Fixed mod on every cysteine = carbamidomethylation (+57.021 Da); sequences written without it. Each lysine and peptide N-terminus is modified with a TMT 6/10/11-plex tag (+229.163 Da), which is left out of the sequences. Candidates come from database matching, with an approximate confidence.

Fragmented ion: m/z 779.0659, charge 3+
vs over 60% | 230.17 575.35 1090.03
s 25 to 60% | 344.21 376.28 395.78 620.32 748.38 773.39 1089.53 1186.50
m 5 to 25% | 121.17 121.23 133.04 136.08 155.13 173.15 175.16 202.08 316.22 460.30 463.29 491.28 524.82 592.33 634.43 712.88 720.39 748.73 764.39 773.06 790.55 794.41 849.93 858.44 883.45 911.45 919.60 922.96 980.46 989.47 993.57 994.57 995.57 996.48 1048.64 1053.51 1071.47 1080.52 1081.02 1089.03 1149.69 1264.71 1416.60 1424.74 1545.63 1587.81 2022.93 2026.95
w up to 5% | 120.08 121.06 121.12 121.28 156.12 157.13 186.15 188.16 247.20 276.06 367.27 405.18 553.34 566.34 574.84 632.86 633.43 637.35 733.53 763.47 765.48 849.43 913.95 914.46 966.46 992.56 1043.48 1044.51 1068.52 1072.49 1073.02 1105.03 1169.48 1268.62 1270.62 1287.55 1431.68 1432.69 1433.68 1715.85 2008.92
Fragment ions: 120.08 (imm. F), 133.04 (imm. C(cam)), 136.08 (imm. Y), 230.17 (tag ion), 276.06 (int. CD), 316.22 (a1), 344.21 (b1), 367.27 (y2^2), 376.28 (y1), 395.78 (y3^2), 405.18 (int. FEQ), 460.30 (y4^2), 463.29 (a2), 491.28 (b2), 524.82 (y5^2), 566.34 (y6-H2O^2), 575.35 (y6^2), 592.33 (a3), 620.32 (b3), 632.86 (y7^2), 712.88 (y8^2), 720.39 (a4), 733.53 (y2), 748.38 (b4), 773.06 (prec-H2O^3), 773.39 (prec-NH3^3), 790.55 (y3), 794.41 (y9^2), 849.43 (y10-H2O^2), 849.93 (y10-NH3^2), 858.44 (y10^2), 883.45 (a5), 911.45 (b5), 913.95 (y11-H2O^2), 914.46 (y11-H2O^2 isotope), 919.60 (y4), 922.96 (y11^2), 980.46 (b12^2), 996.48 (y12^2), 1043.48 (a6), 1048.64 (y5), 1071.47 (b6), 1149.69 (y6), 1169.48 (b7-NH3), 1186.50 (b7), 1264.71 (y7), 1287.55 (b8), 1416.60 (b9), 1424.74 (y8), 1545.63 (b10), 1587.81 (y9), 1715.85 (y10)
Assignment: NFEQYCDTEEGKK
Assignment confidence: 0.99
Mods: only the fixed ones
Monoisotopic mass: 2334.1770 Da
Precursor mass error: -0.5 ppm
Explained intensity: 64%
Bonds covered: 12 of 12
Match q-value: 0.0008
Neutral mass: 2334.176 Da

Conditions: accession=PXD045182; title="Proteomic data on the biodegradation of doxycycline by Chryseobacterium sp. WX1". Taxonomy: Chryseobacterium sp. P567. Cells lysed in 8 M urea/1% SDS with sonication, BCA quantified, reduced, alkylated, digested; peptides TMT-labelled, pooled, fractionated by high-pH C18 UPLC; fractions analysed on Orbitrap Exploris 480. Sample details: strain: WX1; material: cells; time: 24 h; medium: doxycycline degradation medium. The protease used was trypsin. Measured on Orbitrap Exploris 480 (HCD).